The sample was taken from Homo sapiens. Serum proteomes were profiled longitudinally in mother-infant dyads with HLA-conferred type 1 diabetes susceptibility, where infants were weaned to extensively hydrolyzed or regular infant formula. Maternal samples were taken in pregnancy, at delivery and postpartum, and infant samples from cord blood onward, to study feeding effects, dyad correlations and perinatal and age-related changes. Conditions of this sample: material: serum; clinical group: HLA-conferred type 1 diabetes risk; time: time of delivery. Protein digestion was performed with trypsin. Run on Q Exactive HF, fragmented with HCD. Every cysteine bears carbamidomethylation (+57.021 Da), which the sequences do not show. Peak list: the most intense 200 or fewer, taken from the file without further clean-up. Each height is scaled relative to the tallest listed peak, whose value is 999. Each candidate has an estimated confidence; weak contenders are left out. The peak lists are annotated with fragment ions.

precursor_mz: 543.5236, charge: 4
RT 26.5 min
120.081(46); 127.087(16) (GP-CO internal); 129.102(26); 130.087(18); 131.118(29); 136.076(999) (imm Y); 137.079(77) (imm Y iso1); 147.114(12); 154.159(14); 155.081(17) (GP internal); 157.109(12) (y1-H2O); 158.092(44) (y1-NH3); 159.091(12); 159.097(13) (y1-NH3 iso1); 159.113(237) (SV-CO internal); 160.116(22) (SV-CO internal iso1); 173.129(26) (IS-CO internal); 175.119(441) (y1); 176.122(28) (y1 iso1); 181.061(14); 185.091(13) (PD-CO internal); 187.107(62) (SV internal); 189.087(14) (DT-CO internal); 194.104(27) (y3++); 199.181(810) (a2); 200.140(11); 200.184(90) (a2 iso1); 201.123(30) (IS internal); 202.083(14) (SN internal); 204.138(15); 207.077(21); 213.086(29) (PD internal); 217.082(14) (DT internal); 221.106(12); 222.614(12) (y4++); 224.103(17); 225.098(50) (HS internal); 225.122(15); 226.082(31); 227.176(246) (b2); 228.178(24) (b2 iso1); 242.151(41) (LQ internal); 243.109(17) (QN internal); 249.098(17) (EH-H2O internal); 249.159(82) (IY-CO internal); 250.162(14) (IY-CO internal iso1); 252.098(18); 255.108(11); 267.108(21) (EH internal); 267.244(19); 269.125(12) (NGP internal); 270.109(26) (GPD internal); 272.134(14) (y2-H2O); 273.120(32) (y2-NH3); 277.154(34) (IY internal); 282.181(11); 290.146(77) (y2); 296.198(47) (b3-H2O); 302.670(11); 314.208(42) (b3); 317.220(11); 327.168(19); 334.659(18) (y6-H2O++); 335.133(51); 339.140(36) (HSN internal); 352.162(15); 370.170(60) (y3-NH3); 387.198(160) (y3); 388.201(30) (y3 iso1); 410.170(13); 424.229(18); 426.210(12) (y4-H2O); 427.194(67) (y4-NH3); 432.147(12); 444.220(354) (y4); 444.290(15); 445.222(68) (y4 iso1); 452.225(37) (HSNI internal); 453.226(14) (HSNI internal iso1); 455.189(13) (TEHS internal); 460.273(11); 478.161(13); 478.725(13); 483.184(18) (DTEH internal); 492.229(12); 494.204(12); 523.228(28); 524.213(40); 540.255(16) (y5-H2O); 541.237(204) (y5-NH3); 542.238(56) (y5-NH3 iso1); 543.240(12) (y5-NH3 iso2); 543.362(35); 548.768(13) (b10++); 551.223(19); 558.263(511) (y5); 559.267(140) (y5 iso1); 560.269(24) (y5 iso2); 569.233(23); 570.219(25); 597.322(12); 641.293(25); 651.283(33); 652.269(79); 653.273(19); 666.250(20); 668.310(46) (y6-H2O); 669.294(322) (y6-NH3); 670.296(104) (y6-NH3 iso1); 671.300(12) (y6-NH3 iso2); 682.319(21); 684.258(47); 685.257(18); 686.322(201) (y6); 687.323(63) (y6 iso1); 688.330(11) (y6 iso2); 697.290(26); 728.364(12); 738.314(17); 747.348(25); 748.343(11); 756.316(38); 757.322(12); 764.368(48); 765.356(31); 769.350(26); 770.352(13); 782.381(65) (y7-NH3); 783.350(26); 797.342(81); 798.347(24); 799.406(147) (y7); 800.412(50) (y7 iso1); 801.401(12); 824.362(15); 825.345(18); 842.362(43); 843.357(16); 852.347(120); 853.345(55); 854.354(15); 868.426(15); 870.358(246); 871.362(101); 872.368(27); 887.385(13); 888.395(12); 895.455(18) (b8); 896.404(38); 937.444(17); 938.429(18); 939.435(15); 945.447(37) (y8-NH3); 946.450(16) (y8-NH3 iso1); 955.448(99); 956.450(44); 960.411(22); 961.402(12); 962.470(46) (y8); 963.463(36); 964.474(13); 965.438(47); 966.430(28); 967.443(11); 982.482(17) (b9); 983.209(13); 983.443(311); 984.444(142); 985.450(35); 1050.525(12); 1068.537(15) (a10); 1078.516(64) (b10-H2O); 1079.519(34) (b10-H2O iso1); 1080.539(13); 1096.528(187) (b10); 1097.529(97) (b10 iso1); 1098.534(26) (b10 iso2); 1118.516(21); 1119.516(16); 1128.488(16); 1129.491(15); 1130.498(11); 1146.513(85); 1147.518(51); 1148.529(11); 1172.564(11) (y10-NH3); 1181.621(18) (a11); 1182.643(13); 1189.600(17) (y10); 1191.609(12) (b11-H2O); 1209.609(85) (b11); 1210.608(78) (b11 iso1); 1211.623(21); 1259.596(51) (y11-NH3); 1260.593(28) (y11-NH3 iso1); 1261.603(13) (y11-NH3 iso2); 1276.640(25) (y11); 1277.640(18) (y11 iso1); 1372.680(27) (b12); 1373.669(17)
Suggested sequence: LISVDTEHSNIYLQNGPDR
Estimated probability: 0.99
PTMs: none
Monoisotopic mass: 2170.0655 Da
Explained intensity: 70%
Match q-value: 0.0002
Source protein: Ceruloplasmin (CP, P00450)
Location: 44-62
Protein's organism: Homo sapiens
Neutral mass: 2170.065 Da
Order not fixed by the main ion series: V4-H8